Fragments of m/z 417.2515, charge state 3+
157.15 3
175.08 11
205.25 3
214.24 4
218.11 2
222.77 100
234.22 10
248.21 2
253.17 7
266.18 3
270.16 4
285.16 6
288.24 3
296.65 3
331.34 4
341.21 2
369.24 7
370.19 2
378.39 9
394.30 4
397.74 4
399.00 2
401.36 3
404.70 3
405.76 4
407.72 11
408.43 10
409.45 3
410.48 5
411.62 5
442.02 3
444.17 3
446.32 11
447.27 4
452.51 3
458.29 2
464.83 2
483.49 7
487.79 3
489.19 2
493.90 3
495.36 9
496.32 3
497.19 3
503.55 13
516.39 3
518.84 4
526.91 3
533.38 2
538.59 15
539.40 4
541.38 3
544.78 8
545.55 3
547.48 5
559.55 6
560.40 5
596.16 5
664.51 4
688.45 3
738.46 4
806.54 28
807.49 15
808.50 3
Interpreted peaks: 175.08 = y1, 331.34 = y2, 222.77 = y3²⁺, 378.39 = y6²⁺, 285.16 = b2, 495.36 = b4, 806.54 = b7, 538.59 = b9²⁺ or y9-H2O²⁺, 496.32 = b4 iso1, 807.49 = b7 iso1
Best candidate: RQPIPVDLRR
How sure: very high
Modifications: none
Precursor mass error: -7.0 ppm
Bonds covered: 5 of 9
From protein: Ribosomal protein L1 (CHLRE_07g314100v5, A8I645)
Protein positions: 177-186
Neutral mass: 1248.733 Da
Order not fixed by the main ion series: R1-Q2, P3-I4, P5-D7

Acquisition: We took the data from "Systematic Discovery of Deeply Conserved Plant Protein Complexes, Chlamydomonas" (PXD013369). The analysed material came from Chlamydomonas reinhardtii. Sample conditions: run type: fraction series; strain: UTEX 2337 (cell wall-less); material: whole cells; extract: nuclear extract (CelLytic PN kit); method: size exclusion fractionation (BioSep-SEC-s4000), Orbitrap Fusion; fraction: 34. The proteins underwent trypsin digestion. The fragment scans are low resolution (about ±0.5 m/z).